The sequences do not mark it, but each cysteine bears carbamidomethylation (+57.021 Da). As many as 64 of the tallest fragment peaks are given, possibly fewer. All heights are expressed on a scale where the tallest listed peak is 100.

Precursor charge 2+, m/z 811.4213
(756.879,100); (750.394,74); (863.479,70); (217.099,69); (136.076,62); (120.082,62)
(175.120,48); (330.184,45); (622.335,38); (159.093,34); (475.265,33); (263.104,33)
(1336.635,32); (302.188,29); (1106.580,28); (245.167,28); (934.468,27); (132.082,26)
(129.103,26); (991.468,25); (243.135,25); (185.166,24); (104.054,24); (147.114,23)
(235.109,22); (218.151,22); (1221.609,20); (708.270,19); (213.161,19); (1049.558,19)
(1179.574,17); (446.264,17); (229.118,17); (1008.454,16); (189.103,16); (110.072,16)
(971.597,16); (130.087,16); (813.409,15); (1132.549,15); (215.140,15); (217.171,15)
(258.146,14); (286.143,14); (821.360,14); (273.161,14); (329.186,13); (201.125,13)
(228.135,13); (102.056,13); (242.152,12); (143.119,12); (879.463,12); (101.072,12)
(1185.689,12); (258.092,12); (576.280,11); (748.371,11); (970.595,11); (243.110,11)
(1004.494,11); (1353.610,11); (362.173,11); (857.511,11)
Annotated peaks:
101.072 Q immonium
102.056 E immonium
120.082 F immonium
129.103 y1-18
130.087 y1-17
147.114 y1
235.109 a2
263.104 b2
362.173 b3
475.265 b4
622.335 y11-17^2+
Best candidate: DFVLQTLDVEEVSK
Confidence: high, 90%
Mods: none; Error: +2.1 ppm; Matched intensity: 18%; Backbone bonds with an ion: 4 of 13; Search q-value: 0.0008; Protein match: Mitochondrial 54S ribosomal protein MRPL50 (CAALFM_C207030CA, A0A1D8PHU0); Residues the ladder does not order: D1-F2, Q5-S13

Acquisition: Organism of origin: Candida albicans. The sample: material: isolated mitochondria; extract: FASP trypsin digest. enzyme=trypsin. Spectra from LTQ Orbitrap Elite, fragmentation method HCD.